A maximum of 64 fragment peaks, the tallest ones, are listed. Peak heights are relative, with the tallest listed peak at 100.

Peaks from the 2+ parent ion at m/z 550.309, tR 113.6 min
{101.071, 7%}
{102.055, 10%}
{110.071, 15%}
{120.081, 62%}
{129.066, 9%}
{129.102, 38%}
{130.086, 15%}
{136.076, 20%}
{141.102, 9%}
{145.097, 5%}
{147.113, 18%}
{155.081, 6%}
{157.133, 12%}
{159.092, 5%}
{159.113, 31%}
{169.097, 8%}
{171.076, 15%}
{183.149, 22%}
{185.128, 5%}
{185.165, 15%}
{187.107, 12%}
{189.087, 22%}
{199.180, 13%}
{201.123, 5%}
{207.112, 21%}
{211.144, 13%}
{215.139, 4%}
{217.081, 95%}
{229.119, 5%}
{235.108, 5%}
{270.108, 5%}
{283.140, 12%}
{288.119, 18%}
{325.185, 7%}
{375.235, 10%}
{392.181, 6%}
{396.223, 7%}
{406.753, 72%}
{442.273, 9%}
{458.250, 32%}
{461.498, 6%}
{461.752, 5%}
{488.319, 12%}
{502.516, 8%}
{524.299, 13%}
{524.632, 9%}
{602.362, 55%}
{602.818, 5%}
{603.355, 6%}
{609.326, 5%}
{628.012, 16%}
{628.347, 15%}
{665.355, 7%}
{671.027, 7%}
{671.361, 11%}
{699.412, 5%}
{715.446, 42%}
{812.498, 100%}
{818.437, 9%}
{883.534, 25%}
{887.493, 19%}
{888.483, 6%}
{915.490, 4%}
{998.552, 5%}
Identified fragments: 375.235 y3, 488.319 y4, 602.362 y5, 715.446 y6, 812.498 y7, 406.753 y7^2+, 883.534 y8, 442.273 y8^2+, 217.081 b2, 288.119 b3, 201.123 y2-H2O, 270.108 b3-H2O, 189.087 a2, 141.102 internal AP-CO, 169.097 internal AP, 183.149 internal PL-CO, 211.144 internal PL, 325.185 internal PLN, 396.223 internal APLN
Proposed peptide: TDAPLNIRSI
Assignment confidence: confident, 99%
Runners-up: none found
Elemental formula: C47H82N14O16 | Calculated mass: 1098.6033 Da | Matched intensity: 49% | Bonds covered: 6 of 9 | Termini: one end was not made by the enzyme | Order taken from the database: T1-D2, R8-I10

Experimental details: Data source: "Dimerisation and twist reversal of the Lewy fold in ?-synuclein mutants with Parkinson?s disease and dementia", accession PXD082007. Species: Homo sapiens. Conditions of this sample: material: brain; extract: sarkosyl-insoluble fraction; method: label-free LC-MS/MS, Q Exactive Plus. The protease here was trypsin. Fragmentation | HCD.